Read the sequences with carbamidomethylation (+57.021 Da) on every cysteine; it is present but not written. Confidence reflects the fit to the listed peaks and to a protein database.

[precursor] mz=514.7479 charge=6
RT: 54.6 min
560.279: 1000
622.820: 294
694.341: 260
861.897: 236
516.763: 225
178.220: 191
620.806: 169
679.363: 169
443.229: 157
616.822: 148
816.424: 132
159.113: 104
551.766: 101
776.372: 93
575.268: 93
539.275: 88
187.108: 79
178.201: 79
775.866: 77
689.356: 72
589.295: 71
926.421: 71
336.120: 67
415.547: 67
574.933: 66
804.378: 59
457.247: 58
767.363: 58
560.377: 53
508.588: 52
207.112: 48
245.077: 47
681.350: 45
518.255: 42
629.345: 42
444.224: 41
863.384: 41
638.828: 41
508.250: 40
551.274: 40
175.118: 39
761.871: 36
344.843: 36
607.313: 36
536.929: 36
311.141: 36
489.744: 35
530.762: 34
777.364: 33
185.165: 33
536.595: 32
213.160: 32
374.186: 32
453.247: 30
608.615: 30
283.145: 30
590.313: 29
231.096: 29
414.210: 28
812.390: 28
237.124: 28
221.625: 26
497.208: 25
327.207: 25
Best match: KNRPANHCVYFYGDEISFSCHGIRR (confident)
Modifications: only the fixed ones
Elemental formula: C134H199N43O38S2
Error: +1.1 ppm
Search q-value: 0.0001
Measured neutral mass: 3082.444 Da
Residues whose order the peaks leave open: K1-P4, A5-C8, S19-R24
Fragment assignments:
560.279: y9++
694.341: b11++
861.897: b14++
516.763: y8++
620.806: b10++
443.229: y7++
616.822: y10++
551.766: y9-NH3++
776.372: b12++ isotope
575.268: b14+++ isotope
539.275: b9++
775.866: b12++
926.421: b15++
336.120: internal YGD
574.933: b14+++
804.378: b13++
767.363: y13++
245.077: internal DE
681.350: y11++
863.384: y21+++
508.250: y8-NH3++
551.274: y9-H2O++
175.118: y1
344.843: y8+++
536.929: b13+++ isotope
311.141: internal YF
489.744: b8++
530.762: b9-NH3++
536.595: b13+++
283.145: internal YF-CO
414.210: b10+++

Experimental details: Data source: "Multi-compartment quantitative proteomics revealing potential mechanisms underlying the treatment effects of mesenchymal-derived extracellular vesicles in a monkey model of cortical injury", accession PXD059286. Derived from Macaca mulatta. Conditions of this sample: material: depleted plasma; health: cortical injury of primary motor cortex; time: 14 days after injury (before second infusion). The proteins had been digested by trypsin. The spectra come from Orbitrap Fusion Lumos, and fragmentation was by HCD.